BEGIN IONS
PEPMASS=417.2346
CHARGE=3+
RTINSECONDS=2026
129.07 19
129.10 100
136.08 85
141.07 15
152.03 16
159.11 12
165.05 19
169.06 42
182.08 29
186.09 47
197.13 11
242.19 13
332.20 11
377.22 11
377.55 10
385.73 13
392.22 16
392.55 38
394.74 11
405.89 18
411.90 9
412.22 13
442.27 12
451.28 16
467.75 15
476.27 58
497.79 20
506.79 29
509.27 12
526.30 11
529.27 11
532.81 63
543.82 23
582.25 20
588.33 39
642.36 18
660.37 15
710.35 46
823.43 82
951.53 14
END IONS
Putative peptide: GQIKIKREDY [very high]
Modifications: none; Chemical formula: C55H92N16O17; Mass error: -0.5 ppm; Bond coverage: 6 of 9; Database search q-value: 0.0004; From protein: Deoxynucleoside triphosphate triphosphohydrolase SAMHD1 (SAMHD1, Q9Y3Z3); Residues: 464-473; Organism: Homo sapiens
Assignments: 136.08 imm(Y), 169.06 b2-NH3, 182.08 y1, 186.09 b2, 242.19 IK internal, 412.22 y6++, 467.75 y7-NH3++, 476.27 y7++, 526.30 b9-NH3++, 529.27 KRED internal, 532.81 y8++, 582.25 y4, 588.33 y9-NH3++, 710.35 y5, 823.43 y6, 951.53 y7

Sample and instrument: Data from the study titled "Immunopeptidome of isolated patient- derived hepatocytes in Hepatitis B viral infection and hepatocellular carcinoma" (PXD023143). The analysed material came from Homo sapiens. Sample conditions: extract: HLA-I bound peptides (immunoprecipitation). Protease treatment was omitted before the peptides were measured. The spectra come from Orbitrap Fusion Lumos, and fragmentation was by HCD.